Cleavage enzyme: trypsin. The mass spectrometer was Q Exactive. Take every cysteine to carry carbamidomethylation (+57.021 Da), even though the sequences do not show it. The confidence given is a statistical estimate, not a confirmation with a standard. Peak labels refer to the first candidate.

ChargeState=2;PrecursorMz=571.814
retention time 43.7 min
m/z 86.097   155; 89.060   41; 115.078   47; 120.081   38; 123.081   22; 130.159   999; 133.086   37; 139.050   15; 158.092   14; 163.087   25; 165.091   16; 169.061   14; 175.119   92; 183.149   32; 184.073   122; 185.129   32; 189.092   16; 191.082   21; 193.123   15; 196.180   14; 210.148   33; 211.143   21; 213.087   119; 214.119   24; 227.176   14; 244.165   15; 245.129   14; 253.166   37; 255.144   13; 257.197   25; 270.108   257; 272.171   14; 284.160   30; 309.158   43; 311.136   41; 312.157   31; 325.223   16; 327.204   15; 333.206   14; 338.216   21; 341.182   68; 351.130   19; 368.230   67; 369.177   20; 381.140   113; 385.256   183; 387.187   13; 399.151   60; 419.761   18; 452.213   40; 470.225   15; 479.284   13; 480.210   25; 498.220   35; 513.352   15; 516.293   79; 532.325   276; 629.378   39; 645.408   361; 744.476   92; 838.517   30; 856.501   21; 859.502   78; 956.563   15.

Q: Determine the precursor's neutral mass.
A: The calculation (m/z − 1.00728) × 2 returns 1141.613 Da.

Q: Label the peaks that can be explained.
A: 175.119 (y(1)) | 385.256 (y(3)) | 532.325 (y(4)) | 645.408 (y(5)) | 744.476 (y(6)) | 859.502 (y(7)) | 956.563 (y(8)) | 399.151 (b(4)) | 498.220 (b(5)) | 158.092 (y(1)-NH3) | 368.230 (y(3)-NH3) | 169.061 (b(2)-H2O) | 381.140 (b(4)-H2O) | 480.210 (b(5)-H2O) | 470.225 (a(5)) | 270.108 (int GPD) | 312.157 (int PDV) | 369.177 (int GPDV) | 86.097 (imm L/I) | 120.081 (imm F)

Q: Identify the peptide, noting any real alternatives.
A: [Acetyl]-SGPDVLFPLR [very high, 99%]

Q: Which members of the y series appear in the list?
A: y1, y3, y4, y5, y6, y7 and y8.

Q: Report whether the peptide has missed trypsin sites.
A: No.

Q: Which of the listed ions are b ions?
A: b4 and b5.